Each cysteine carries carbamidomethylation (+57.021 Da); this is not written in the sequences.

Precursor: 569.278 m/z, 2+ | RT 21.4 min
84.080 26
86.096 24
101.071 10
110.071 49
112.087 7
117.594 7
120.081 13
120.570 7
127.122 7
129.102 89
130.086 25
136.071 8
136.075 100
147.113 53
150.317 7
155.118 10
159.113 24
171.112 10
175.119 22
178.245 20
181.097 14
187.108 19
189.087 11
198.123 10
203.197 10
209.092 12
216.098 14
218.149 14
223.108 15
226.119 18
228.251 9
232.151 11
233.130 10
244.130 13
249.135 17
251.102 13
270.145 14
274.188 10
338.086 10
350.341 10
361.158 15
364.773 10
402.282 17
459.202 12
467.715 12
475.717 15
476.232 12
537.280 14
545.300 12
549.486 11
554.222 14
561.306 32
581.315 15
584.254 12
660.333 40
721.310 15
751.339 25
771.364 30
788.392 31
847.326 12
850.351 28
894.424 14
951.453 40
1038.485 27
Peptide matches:
  VSYQDNNVAK [almost certain, 99%]
Modifications: none; Elemental formula: C48H76N14O18; Calculated mass: 1136.5462 Da; Bond coverage: 7 of 9; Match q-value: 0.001; Precursor neutral mass: 1136.541 Da; Order taken from the database: N6-V8
Explained peaks: 136.075 immonium Y, 129.102 y1-H2O, 147.113 y1, 660.333 y6, 951.453 y8, 788.392 y7, 771.364 y7-NH3, 1038.485 y9, 84.080 immonium K-NH3, 130.086 y1-NH3, 159.113 a2, 187.108 b2, 218.149 y2, 476.232 y8^2, 467.715 y8-NH3^2, 545.300 y5, 101.071 immonium Q

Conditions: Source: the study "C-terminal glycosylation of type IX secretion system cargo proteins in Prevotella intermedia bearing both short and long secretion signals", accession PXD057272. The biological material was derived from Prevotella intermedia ATCC 25611 = DSM 20706. Conditions of this sample: strain: ATCC 25611; medium: brain-heart infusion and tryptic soy broth with hemin, vitamin K and cysteine; time: 24 h growth. Proteins were proteolysed with trypsin. Measurements were performed with Orbitrap Fusion Lumos as the instrument.